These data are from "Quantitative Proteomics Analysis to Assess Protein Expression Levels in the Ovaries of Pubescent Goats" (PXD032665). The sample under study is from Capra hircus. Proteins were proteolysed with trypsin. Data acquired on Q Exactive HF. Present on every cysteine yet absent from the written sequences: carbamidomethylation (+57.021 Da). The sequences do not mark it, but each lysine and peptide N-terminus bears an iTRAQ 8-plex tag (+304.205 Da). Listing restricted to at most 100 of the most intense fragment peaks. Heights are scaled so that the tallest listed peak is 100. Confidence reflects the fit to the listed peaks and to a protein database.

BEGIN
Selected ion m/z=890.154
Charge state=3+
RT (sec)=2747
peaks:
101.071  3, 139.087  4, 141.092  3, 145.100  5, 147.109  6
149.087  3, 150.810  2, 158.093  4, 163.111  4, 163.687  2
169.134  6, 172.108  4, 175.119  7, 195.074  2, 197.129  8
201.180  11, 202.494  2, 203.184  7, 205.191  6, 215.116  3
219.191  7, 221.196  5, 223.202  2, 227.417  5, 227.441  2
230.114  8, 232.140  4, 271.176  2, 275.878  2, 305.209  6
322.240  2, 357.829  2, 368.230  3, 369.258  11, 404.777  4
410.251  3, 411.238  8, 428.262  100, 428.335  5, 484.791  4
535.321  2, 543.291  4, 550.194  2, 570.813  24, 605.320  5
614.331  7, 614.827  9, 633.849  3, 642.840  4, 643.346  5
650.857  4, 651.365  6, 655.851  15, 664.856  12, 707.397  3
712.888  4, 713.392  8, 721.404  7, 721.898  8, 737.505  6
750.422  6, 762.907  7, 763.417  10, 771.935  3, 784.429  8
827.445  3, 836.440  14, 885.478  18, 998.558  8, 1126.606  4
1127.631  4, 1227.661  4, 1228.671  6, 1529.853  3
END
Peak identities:
y4	428.262
b5++	570.813
y9	885.478
b7-H2O++	655.851
b7++	664.856
b1++	369.258
b9-NH3++	763.417
y4-NH3	411.238
y7	713.392
y10	998.558
int(TQ)	230.114
y8	784.429
int(PV)	197.129
b6++	614.331
y1	175.119
b9-H2O++	762.907
b8++	721.404
tag ion	305.209
b6 isotope	1228.671
b1	737.505
int(PV-CO)	169.134
b6-H2O++	605.320
y5	543.291
y11	1126.606
b6	1227.661
b2++	404.777
b3++	484.791
b8-NH3++	712.888
y2	232.140
y1-NH3	158.093
imm Q	101.071
y2-NH3	215.116
b10-NH3++	827.445
y4-H2O	410.251
b9++	771.935
Peptide call: KACGDSTLTQITAGLDPVGR
P(correct): 99%
Mods: only the fixed ones | Monoisotopic mass: 2667.4475 Da | Neutral mass: 2667.440 Da | Order taken from the database: G4-D5, G14-L15, P17-V18